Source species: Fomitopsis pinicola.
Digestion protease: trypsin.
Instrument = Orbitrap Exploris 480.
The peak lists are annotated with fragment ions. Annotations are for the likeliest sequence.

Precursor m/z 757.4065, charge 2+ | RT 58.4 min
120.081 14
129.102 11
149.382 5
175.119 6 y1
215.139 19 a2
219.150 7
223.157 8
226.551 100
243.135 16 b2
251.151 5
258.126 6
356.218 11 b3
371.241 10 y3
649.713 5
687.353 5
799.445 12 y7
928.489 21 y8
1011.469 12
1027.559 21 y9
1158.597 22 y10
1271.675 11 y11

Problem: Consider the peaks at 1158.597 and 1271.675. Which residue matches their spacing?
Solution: Here the gap is 113.078, a match for leucine or isoleucine (L/I) with its residue mass of 113.084.

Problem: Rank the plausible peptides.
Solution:
#1 EILMVESNVQPVR, probability 0.99

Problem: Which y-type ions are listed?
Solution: y1, y3, y7, y8, y9, y10 and y11.

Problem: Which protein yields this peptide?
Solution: Serine/threonine-protein phosphatase (DAEQUDRAFT_684649, A0A165T841, Daedalea quercina), residues 32 to 44 (not unique: other genes encoding it, 1).

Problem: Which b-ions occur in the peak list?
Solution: b2 and b3.

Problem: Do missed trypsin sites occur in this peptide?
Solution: No missed cleavages.